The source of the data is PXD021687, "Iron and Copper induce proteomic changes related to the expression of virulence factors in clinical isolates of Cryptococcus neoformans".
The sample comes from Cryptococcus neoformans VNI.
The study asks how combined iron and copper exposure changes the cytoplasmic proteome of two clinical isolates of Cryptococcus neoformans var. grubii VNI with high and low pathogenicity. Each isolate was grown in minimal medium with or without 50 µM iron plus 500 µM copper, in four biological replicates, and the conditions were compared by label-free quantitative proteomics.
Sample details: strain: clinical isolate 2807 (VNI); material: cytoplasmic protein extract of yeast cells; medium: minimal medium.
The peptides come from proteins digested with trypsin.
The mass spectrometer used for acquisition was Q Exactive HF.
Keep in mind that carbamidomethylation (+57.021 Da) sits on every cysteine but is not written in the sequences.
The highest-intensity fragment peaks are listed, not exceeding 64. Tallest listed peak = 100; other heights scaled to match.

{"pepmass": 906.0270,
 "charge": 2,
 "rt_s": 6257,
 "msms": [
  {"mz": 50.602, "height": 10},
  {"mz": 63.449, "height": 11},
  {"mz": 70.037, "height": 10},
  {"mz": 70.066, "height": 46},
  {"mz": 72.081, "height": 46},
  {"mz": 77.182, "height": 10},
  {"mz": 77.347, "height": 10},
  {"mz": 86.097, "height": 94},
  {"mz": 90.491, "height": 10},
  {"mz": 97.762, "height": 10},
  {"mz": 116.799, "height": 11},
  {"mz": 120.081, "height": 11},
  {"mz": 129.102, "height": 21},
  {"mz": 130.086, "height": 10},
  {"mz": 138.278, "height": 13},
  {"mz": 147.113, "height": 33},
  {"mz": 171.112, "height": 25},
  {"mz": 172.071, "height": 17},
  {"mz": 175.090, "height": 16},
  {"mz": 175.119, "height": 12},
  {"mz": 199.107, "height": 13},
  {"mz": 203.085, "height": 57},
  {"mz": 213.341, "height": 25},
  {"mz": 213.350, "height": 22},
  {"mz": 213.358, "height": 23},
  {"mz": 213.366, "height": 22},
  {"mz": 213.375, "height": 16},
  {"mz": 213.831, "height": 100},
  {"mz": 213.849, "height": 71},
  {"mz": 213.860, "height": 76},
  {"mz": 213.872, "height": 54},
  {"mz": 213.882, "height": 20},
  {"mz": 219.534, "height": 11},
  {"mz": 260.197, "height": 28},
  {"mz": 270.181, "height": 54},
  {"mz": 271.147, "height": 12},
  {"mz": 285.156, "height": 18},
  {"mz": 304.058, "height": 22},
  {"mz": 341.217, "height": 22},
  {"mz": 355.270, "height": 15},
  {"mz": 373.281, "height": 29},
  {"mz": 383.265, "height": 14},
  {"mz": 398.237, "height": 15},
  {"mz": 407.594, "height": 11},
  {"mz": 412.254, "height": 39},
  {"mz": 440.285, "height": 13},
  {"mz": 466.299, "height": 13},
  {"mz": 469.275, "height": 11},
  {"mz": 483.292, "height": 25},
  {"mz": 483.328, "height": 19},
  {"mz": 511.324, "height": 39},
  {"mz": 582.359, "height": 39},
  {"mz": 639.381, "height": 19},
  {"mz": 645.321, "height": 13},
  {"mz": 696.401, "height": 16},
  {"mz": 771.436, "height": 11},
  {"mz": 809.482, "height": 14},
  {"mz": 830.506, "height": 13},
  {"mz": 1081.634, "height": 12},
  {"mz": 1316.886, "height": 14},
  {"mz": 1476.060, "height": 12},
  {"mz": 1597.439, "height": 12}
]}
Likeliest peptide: VAVLGAAGGIGQPM[Oxidation]SLLLK
Chance of being right: 0.99
Also possible: none found
Elemental formula: C81H143N21O23S
Backbone bonds with an ion: 12 of 18
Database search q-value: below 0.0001
Protein: Malate dehydrogenase (CNAG_03225, J9VXN5)
Species: Cryptococcus neoformans
Neutral mass: 1810.039 Da
Stretches of unproven order: V1-A2, G11-L16
Peaks accounted for: immonium L/I (86.097), b3 (270.181), immonium P (70.066), immonium V (72.081), b7 (582.359), b6 (511.324), y1 (147.113), y3 (373.281), y2 (260.197), b2 (171.112), int. AVLG (341.217), y1-H2O (129.102), a6 (483.328), b8 (639.381), int. GGIG (285.156), b9 (696.401), y3-H2O (355.270), b4 (383.265), b10 (809.482), b5 (440.285), y16²⁺ (771.436), y1-NH3 (130.086)